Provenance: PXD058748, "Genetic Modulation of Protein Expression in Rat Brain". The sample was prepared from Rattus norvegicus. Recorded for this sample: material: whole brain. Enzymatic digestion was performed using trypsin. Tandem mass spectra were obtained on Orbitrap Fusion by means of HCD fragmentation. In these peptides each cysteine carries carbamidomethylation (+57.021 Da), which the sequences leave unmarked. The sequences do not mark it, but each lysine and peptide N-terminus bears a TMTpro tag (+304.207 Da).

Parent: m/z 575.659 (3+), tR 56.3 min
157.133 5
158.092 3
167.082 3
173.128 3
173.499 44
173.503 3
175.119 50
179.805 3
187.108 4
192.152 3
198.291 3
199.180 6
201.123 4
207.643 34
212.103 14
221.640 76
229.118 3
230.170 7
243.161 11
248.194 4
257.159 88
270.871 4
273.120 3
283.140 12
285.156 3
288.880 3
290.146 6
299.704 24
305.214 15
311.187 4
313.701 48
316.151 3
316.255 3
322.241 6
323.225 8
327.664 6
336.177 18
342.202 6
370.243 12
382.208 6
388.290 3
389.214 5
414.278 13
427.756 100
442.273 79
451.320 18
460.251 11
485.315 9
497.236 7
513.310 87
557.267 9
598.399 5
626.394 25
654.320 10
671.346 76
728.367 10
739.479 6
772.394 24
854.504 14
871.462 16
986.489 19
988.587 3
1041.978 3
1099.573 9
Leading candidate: HALLDVTPNAVDR, probability 0.99
PTMs: only the fixed ones | Molecular formula: C69[13C]7H126N20[15N]2O23 | Monoisotopic mass: 1723.9542 Da | Matched intensity: 81% | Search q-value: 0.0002 | Measured neutral mass: 1723.955 Da | Residues whose order the peaks leave open: P8-N9
Fragment matches: 427.76 [b5++], 257.16 [b2++], 513.31 [b2+], 442.27 [b1+], 221.64 [b1++], 671.35 [y6+], 175.12 [y1+], 313.70 [b3++], 626.39 [b3+], 772.39 [y7+], 986.49 [y9+], 336.18 [y6++], 871.46 [y8+], 305.21 [tag ion], 854.50 [b5+], 212.10 [internal PN], 414.28 [a1+], 370.24 [b4++], 283.14 [internal PNA], 460.25 [y4+], 654.32 [y6-NH3+], 485.32 [a2+], 557.27 [y5-NH3+], 1099.57 [y10+], 497.24 [internal PNAVD], 290.15 [y2+], 342.20 [internal LLD], 327.66 [y6-NH3++], 739.48 [b4+], 382.21 [internal PNAV], 598.40 [a3+], 389.21 [y3+], 201.12 [internal VT], 229.12 [internal LD], 173.13 [internal VT-CO], 273.12 [y2-NH3+], 285.16 [internal NAV], 158.09 [y1-NH3+], 316.15 [internal DVT]